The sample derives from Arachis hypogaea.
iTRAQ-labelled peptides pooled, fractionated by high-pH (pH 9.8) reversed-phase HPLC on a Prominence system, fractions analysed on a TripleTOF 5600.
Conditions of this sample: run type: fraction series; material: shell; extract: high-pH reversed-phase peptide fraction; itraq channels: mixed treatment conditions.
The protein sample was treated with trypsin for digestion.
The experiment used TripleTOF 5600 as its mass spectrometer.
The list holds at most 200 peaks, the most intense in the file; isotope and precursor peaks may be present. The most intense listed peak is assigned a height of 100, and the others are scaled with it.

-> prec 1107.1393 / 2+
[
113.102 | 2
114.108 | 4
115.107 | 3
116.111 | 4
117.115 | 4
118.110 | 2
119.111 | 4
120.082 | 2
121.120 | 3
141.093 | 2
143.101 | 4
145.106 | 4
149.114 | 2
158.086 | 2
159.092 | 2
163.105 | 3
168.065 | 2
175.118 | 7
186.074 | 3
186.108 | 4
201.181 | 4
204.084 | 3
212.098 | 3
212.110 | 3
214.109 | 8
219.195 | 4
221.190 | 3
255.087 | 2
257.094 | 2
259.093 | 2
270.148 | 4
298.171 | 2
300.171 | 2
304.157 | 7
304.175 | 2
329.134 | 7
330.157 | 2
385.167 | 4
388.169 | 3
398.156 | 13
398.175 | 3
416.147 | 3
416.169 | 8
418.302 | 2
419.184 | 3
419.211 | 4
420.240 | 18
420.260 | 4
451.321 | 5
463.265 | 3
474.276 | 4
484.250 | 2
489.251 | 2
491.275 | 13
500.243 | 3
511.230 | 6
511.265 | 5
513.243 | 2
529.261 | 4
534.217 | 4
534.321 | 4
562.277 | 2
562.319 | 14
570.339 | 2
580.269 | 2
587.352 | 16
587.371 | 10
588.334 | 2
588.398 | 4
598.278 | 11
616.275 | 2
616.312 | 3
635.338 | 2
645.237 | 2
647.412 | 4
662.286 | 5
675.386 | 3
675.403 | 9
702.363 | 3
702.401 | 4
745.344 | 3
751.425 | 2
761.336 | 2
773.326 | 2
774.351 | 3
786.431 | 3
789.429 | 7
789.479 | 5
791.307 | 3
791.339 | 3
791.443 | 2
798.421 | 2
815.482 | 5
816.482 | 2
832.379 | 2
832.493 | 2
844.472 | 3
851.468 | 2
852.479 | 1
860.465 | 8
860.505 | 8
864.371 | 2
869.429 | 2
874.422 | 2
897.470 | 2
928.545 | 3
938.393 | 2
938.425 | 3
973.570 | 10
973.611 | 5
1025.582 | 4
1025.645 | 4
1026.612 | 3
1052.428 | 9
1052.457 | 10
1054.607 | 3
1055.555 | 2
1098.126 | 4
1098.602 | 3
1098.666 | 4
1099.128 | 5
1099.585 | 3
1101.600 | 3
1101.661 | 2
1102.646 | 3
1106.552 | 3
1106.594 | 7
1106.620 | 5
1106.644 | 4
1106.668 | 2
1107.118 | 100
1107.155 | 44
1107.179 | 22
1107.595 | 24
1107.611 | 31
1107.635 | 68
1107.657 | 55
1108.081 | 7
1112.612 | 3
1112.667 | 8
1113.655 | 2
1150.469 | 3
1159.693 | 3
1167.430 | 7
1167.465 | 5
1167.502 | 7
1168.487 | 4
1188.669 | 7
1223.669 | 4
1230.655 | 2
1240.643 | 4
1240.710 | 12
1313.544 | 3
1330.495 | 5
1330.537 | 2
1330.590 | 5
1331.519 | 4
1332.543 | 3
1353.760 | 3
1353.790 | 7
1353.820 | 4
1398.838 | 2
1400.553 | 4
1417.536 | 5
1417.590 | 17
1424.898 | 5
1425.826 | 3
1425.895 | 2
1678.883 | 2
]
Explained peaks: y1 +R = 175.118; y2 +E = 304.157; y4 +GI = 474.276; y5 +I = 587.352; y6 +D = 702.363; y8 +LL = 928.545; y9 +P = 1025.582; y10 +S = 1112.612; y11 +Q = 1240.710; y12 +I = 1353.760; b1 +(itraq8)-D = 420.240; b2 +A = 491.275; b3 +A = 562.319; b4 +L = 675.403; b5 +N = 789.429; b6 +A = 860.465; b7 +I = 973.570; b8 +Q = 1101.600; b9 +S = 1188.669; y7-17 = 798.421; y11-17 = 1223.669; a3 = 534.321; prec-18^2 = 1098.126; prec-17^2 = 1098.602; prec^2 = 1107.118; reporter ion = 113.102; reporter ion = 114.108; reporter ion = 115.107; reporter ion = 116.111; reporter ion = 117.115; reporter ion = 118.110; reporter ion = 119.111; reporter ion = 121.120
First choice: (itraq8)-DAALNAIQSPLLDIGIER - very high, 99%
Modified residues: an iTRAQ 8-plex tag on the N-terminus
Explained intensity: 28%
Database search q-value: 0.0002
Stretches of unproven order: G15-I16